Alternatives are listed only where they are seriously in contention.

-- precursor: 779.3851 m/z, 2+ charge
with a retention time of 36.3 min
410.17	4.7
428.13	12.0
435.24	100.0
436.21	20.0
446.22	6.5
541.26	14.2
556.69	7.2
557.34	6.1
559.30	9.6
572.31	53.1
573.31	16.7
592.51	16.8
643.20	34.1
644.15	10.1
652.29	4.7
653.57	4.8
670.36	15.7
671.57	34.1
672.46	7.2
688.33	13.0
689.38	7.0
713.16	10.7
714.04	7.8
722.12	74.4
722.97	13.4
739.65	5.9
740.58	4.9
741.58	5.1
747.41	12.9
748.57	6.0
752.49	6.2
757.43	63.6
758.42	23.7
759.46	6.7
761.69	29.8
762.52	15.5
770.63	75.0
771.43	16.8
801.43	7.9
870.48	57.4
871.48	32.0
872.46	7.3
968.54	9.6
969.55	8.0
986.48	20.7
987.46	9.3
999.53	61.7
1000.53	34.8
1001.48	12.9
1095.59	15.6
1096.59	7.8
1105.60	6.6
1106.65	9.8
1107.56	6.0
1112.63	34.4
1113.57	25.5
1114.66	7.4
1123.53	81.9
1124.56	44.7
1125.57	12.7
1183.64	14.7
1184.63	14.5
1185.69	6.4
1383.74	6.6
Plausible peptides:
1. DTGTALEINAHPYR	0.99
Modifications: none
Formula: C67H104N20O23
Theoretical neutral mass: 1556.7583 Da
Precursor mass error: -1.7 ppm
Matched intensity: 79%
Observed mass: 1556.756 Da
Order taken from the database: G3-T4, N9-A10, P12-Y13
Peak annotations:
m/z 435.24: y3+
m/z 572.31: y4+
m/z 757.43: y6+
m/z 870.48: y7+
m/z 999.53: y8+
m/z 1112.63: y9+
m/z 1183.64: y10+
m/z 592.51: y10++
m/z 671.57: y12++
m/z 722.12: y13++
m/z 446.22: b5+
m/z 559.30: b6+
m/z 688.33: b7+
m/z 801.43: b8+
m/z 986.48: b10+
m/z 1123.53: b11+
m/z 1383.74: b13+
m/z 428.13: b5-H2O+
m/z 541.26: b6-H2O+
m/z 670.36: b7-H2O+
m/z 968.54: b10-H2O+
m/z 1105.60: b11-H2O+
m/z 643.20: y5+ or y11++
m/z 1095.59: y9-NH3+ or a11+
m/z 770.63: precursor-H2O++
m/z 436.21: y3+ 13C
m/z 573.31: y4+ 13C
m/z 689.38: b7+ 13C
m/z 758.42: y6+ 13C
m/z 871.48: y7+ 13C
m/z 987.46: b10+ 13C
m/z 1000.53: y8+ 13C
m/z 1113.57: y9+ 13C
m/z 1124.56: b11+ 13C

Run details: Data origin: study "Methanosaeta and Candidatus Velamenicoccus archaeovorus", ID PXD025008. Experimental condition: run type: fraction series; organism: Methanosaeta and Candidatus Velamenicoccus archaeovorus (enrichment culture); material: cells; medium: methanogenic medium with limonene as carbon source; extract: 10 000 S pellet (10kS cells); fraction: gel slice 01. The enzyme used for digestion was trypsin. The measurements used LTQ Orbitrap Velos as the mass spectrometer and CID for fragmentation. Fragment tolerance: 0.5 m/z.